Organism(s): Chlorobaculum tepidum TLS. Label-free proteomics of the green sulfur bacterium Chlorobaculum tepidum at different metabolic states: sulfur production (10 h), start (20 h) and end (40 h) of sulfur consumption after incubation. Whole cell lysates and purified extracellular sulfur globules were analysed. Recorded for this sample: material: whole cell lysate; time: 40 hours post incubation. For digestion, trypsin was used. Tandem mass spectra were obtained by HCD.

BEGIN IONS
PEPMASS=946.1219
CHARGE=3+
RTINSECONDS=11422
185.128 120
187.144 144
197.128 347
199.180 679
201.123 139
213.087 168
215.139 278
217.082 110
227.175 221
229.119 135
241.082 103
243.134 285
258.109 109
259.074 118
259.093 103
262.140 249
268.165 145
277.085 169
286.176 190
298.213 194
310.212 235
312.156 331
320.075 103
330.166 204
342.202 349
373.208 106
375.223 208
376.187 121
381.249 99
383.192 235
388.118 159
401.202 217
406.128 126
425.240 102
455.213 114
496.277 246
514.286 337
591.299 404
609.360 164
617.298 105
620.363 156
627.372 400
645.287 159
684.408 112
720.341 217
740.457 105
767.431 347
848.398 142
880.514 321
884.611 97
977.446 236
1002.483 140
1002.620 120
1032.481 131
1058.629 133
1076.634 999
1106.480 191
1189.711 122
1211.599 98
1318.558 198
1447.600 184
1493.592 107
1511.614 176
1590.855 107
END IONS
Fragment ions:
y2+ +DK 262.14
y3+ +L 375.22
y5+ +SE 591.30
y6+ +E 720.34
y7+ +Q 848.40
y8+ +E 977.45
y9+ +E 1106.48
y12+ +EEM(+15.99) 1511.61
b2+ +LI 227.18
b3+ +D 342.20
b6+ +LTA 627.37
b7+ +I 740.46
y11-CH4SO+ 1318.56
y12-CH4SO+ 1447.60
y12-H2O+ 1493.59
b6-H2O+ 609.36
a2+ 199.18
int. LTA-H2O 268.17
int. LTA 286.18
int. AIL 298.21
int. DLT-H2O 312.16
int. DLT 330.17
int. EEM(+15.99)-H2O 388.12
int. DLTA 401.20
int. EEM(+15.99) 406.13
Suggested sequence: LIDLTAILEETIEEM(+15.99)EEQESELDK
Confidence: high, 99%
Modifications: oxidation on M15; Formula: C120H198N26O50S; Monoisotopic mass: 2835.3471 Da; Mass error: -1.1 ppm; From protein: Glutamine synthetase (glnA, Q8KCK4); Protein positions: 648-671; Protein's organism: Chlorobaculum tepidum; Order taken from the database: L4-A6, L8-I12, E13-M15, S20-E21, D23-K24
Likely interfering peptide: AFTDNLQNQLGNIGYIPVIFTSALTK, charge 3, m/z 946.84; its peaks: y6+ 620.36, y7+ 767.43, y8+ 880.51, b9+ 1032.48, y10+ 1076.63